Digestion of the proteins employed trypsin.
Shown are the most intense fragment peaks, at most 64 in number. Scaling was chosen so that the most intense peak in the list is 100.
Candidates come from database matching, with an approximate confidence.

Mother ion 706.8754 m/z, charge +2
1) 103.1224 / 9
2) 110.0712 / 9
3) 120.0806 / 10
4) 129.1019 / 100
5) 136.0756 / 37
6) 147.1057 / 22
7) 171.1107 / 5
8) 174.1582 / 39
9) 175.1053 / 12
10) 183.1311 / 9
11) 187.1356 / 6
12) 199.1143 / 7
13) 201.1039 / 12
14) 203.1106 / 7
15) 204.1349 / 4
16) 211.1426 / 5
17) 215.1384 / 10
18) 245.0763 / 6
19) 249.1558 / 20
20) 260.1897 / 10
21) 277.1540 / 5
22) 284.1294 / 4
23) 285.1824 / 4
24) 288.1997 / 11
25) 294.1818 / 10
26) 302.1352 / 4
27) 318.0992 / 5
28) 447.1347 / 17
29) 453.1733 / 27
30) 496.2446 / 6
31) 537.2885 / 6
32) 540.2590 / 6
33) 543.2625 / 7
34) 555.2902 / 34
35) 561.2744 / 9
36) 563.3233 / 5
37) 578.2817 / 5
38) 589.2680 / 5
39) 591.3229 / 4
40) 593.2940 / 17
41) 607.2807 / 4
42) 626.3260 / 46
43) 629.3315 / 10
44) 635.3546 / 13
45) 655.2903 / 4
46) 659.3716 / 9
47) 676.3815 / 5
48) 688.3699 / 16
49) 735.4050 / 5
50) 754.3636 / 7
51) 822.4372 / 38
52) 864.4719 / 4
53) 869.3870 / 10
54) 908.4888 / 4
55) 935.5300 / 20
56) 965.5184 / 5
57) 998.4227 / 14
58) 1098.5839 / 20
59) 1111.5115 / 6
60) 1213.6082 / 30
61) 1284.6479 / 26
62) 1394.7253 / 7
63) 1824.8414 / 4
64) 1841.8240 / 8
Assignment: KADYIYIEEIR - very high
Elemental formula: C65H101N15O20
Bonds covered: 7 of 10
Measured neutral mass: 1411.736 Da
Residues whose order the peaks leave open: I7-E9, I10-R11
Annotated peaks: immonium Y (136.0756), y2 (288.1997), a5 (563.3233), b5 (591.3229), y5 (659.3716), y6 (822.4372), y7 (935.5300), y8 (1098.5839), y9 (1213.6082), y10 (1284.6479)